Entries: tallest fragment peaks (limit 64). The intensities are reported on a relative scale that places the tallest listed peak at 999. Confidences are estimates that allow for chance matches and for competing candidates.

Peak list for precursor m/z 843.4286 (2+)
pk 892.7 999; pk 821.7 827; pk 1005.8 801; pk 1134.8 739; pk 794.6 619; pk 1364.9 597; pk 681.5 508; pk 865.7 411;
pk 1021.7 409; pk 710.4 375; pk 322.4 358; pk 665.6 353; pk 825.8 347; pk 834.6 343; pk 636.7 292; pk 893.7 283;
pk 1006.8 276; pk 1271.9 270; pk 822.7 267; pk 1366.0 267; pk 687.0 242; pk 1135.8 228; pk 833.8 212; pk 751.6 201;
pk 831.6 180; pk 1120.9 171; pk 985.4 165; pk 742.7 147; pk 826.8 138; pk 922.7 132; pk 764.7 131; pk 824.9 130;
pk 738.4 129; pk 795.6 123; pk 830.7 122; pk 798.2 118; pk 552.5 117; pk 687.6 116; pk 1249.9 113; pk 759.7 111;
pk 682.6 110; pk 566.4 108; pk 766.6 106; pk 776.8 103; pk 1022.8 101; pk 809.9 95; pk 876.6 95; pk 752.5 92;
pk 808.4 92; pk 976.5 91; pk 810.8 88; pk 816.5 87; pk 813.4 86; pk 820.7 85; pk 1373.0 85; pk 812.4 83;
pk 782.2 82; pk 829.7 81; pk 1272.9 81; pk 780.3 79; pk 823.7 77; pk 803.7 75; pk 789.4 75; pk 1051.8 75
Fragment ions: 322.4 = y2 +FR; 566.4 = y4 +ED; 665.6 = y5 +V; 764.7 = y6 +V; 821.7 = y7 +G; 892.7 = y8 +A; 1005.8 = y9 +I; 1134.8 = y10 +E; 1271.9 = y11 +H; 636.7 = y11(2+); 1373.0 = y12 +T; 751.6 = y13(2+) +E; 808.4 = y14(2+) +L; 552.5 = b5; 681.5 = b6 +E; 794.6 = b7 +I; 865.7 = b8 +A; 922.7 = b9 +G; 1021.7 = b10 +V; 1120.9 = b11 +V; 1249.9 = b12 +E; 1364.9 = b13 +D; 803.7 = y7-18; 766.6 = a7; 834.6 = parent-18(2+); 682.6 = b6 isotope; 795.6 = b7 isotope; 822.7 = y7 isotope; 893.7 = y8 isotope; 1006.8 = y9 isotope; 1022.8 = b10 isotope; 1135.8 = y10 isotope; 1272.9 = y11 isotope; 1366.0 = b13 isotope
Likeliest peptide: ALETHEIAGVVEDFR
Est. probability: 99%
Modified residues: none
Molecular formula: C74H116N20O25
Theoretical neutral mass: 1684.8420 Da
Error: +0.4 ppm
Intensity explained: 73%
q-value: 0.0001
Neutral mass: 1684.843 Da
Order not shown by the fragments: F14-R15

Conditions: Biological source: Selaginella moellendorffii. Sample details: run type: fraction series; material: green tissue; extract: native protein extract, size exclusion chromatography; fraction: SEC fraction 26. Peptides were produced with trypsin as the protease. Data acquired on Orbitrap Fusion Lumos. Fragment m/z values are accurate only to about 0.5.